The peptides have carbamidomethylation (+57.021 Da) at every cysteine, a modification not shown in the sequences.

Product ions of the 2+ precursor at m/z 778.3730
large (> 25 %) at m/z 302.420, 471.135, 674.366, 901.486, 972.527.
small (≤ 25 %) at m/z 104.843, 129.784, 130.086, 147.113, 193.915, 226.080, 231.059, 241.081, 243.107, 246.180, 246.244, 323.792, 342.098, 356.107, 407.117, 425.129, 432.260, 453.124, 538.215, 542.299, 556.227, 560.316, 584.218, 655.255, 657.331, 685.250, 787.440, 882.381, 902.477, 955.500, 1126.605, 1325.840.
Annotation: {"147.113": "y1 +K", "246.180": "y2 +V", "432.260": "y3 +W", "560.316": "y4 +Q", "674.366": "y5 +N", "787.440": "y6 +I", "901.486": "y7 +N", "972.527": "y8 +A", "241.081": "b2 +[Gln->pyro-Glu]-QE", "356.107": "b3 +D", "471.135": "b4 +D", "584.218": "b5 +L", "655.255": "b6 +A", "882.381": "b8 +NI", "130.086": "y1-NH3", "657.331": "y5-NH3", "955.500": "y8-NH3", "453.124": "b4-H2O", "556.227": "a5", "231.059": "internal DD", "243.107": "internal NQ"}
First choice: [Gln->pyro-Glu]-QEDDLANINQWVK
Posterior probability: 0.99
Calculated monoisotopic mass: 1554.7314 Da
Mass error: +0.0 ppm
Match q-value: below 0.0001
Source protein: Alpha-2-antiplasmin (SERPINF2, P08697)
Residues: 197-209
Neutral mass: 1554.731 Da

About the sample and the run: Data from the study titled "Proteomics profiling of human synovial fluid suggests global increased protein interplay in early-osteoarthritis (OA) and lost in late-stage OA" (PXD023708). The sample material stems from Homo sapiens. Recorded for this sample: material: synovial fluid; clinical group: knee osteoarthritis. Digest: trypsin. The measurements used Q Exactive HF-X as the mass spectrometer and HCD for fragmentation.